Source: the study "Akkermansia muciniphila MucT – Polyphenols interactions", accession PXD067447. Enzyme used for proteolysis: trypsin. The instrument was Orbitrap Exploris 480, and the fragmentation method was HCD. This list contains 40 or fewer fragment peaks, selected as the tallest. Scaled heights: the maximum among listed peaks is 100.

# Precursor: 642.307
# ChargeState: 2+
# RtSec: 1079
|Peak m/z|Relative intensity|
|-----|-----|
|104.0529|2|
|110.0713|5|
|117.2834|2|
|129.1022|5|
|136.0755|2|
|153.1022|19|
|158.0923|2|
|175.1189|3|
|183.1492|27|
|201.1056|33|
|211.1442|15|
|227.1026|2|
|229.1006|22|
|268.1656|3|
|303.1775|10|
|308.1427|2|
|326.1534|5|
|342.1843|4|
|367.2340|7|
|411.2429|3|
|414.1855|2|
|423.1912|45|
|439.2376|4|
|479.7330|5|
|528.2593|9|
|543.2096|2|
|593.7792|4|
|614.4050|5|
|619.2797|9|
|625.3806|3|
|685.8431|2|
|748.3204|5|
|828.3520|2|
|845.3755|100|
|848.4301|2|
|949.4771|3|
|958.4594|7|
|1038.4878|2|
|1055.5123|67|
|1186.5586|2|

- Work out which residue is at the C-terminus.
  Arginine (R).

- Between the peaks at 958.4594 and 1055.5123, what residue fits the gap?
  The gap equals 97.0529 and corresponds to proline (P), which has a residue mass of 97.0528.

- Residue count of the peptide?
  12 residues in total.

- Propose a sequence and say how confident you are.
  PMPLPESNDGAR (confidence 0.99)

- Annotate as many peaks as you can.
  845.38  y8
1055.51  y10
423.19  y8++
201.11  a2
183.15  PL-CO internal
229.10  b2
211.14  PL internal
303.18  y3
619.28  y6
528.26  y10++
958.46  y9
326.15  b3
748.32  y7
479.73  y9++
593.78  y11++
342.18  MPL internal
439.24  b4
411.24  a4
175.12  y1
1186.56  y11
227.10  PE internal
828.35  y8-NH3
308.14  b3-H2O
414.19  y8-H2O++
158.09  y1-NH3
1038.49  y10-NH3
104.05  imm(M)